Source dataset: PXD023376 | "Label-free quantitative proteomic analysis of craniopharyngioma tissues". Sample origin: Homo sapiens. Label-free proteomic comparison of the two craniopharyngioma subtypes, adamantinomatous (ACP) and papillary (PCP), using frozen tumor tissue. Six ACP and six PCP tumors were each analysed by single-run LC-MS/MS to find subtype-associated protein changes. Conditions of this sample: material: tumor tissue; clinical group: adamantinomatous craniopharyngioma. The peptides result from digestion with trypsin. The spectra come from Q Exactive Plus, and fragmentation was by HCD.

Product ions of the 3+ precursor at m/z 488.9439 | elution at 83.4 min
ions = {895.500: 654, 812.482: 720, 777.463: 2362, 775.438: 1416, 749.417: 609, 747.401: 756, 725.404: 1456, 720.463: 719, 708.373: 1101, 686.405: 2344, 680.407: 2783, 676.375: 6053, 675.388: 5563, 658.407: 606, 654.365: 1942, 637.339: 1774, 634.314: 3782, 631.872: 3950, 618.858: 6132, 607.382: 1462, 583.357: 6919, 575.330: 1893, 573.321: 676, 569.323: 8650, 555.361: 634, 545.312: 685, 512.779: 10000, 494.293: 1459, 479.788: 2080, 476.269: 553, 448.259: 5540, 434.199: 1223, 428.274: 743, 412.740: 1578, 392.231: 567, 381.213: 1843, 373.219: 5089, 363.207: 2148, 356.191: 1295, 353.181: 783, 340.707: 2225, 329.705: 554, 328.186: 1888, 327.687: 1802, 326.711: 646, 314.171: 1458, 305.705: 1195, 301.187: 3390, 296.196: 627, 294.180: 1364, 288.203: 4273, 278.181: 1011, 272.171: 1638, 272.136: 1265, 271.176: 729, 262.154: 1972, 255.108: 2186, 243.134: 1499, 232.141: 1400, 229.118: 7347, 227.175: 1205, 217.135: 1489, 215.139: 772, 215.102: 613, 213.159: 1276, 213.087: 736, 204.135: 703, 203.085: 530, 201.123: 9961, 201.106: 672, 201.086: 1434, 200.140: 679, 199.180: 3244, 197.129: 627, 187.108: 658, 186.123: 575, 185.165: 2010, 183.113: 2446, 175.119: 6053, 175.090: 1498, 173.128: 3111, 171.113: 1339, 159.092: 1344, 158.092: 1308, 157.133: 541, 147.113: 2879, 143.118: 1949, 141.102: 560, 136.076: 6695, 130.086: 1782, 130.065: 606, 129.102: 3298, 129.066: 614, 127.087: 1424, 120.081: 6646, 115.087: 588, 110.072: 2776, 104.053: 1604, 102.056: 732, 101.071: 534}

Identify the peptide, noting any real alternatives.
{"LDVLEAVAPERPR": "near certain, 99%"}

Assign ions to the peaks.
E immonium	102.056
y1-NH3	158.092
y1	175.119
a2	201.123
b2	229.118
y2	272.171
int. LEA	314.171
y5++	327.687
b3	328.186
y6++	363.207
y7++	412.740
y3	428.274
y8++	448.259
y9++	512.779
y10++	569.323
y11++	618.858
y5-NH3	637.339
y5	654.365
y12++	676.375
y6-NH3	708.373
y6	725.404

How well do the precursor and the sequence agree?
theoretical_mz=488.9438; error=+0.2 ppm.